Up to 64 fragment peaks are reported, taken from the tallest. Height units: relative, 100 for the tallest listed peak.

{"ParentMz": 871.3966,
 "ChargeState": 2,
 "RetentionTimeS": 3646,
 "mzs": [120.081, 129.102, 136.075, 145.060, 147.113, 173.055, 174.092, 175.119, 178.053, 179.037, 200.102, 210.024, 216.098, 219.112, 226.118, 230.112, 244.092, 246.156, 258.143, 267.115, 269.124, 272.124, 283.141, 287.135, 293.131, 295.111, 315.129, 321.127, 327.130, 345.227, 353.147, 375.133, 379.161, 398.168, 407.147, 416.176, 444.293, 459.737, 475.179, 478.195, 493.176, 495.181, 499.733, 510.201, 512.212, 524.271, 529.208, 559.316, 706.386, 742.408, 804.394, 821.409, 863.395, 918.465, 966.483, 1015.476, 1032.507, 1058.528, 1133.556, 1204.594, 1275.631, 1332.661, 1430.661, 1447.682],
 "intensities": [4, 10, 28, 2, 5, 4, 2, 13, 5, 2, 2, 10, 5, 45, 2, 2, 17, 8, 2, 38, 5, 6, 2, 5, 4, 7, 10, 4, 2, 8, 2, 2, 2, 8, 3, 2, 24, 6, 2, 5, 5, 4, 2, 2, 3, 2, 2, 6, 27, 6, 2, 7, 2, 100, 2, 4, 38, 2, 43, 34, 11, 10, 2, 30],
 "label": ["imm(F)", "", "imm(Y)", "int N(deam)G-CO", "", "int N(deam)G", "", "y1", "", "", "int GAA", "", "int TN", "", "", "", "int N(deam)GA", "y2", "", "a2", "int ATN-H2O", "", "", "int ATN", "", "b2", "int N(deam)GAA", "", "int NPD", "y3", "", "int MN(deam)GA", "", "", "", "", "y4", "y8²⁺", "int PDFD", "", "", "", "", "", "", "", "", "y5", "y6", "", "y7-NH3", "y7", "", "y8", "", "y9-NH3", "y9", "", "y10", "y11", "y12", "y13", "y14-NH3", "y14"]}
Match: YMN(deam)GAATNPDFDVVAR (confidence 0.99)
Mods: deamidation on N3; Calculated monoisotopic mass: 1740.7777 Da; Precursor error: +0.5 ppm; Bonds covered: 14 of 15; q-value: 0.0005; Stretches of unproven order: Y1-M2

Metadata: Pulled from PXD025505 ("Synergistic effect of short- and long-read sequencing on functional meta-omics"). Protein digestion was performed with trypsin. Data were collected on Q Exactive HF.